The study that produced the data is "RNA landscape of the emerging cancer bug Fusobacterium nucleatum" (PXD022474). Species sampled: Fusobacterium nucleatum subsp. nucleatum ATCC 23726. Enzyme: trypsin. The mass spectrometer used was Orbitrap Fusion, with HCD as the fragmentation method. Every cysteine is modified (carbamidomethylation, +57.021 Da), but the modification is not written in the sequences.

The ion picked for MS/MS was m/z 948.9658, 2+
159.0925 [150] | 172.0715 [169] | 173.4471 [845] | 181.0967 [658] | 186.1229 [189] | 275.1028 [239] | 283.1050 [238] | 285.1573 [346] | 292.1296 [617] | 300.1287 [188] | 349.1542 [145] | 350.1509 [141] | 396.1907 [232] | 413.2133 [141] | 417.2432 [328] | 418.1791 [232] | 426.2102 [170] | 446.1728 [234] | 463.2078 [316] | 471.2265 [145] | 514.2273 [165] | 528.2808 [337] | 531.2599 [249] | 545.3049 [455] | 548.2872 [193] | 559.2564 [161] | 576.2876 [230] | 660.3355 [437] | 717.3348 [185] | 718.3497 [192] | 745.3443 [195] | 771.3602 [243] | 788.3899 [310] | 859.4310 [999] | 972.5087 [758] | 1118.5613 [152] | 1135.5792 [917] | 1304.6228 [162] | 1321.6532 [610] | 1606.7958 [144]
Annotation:
m/z 417.2432: y4
m/z 545.3049: y5 +Q
m/z 660.3355: y6 +D
m/z 788.3899: y7 +Q
m/z 859.4310: y8 +A
m/z 972.5087: y9 +L
m/z 1135.5792: y10 +Y
m/z 1321.6532: y11 +W
m/z 292.1296: b2 +YQ
m/z 349.1542: b3 +G
m/z 576.2876: b5 +NL
m/z 528.2808: y5-17
m/z 771.3602: y7-17
m/z 1118.5613: y10-17
m/z 1304.6228: y11-17
m/z 275.1028: b2-17
m/z 446.1728: b4-17
m/z 559.2564: b5-17
m/z 745.3443: b6-17
m/z 548.2872: a5
m/z 172.0715: GN internal
m/z 285.1573: GNL internal
m/z 300.1287: QGN internal
m/z 350.1509: WY internal
m/z 413.2133: QGNL internal
m/z 159.0925: immonium W
Likeliest peptide: YQGNLWYLAQDQNGVK - 0.99
Chemical formula: C86H125N23O26
Calculated mass: 1895.9166 Da
Precursor error: +0.2 ppm
Backbone bonds with an ion: 10 of 15
Organism: Fusobacterium nucleatum
Stretches of unproven order: Y1-Q2, N4-L5, N13-K16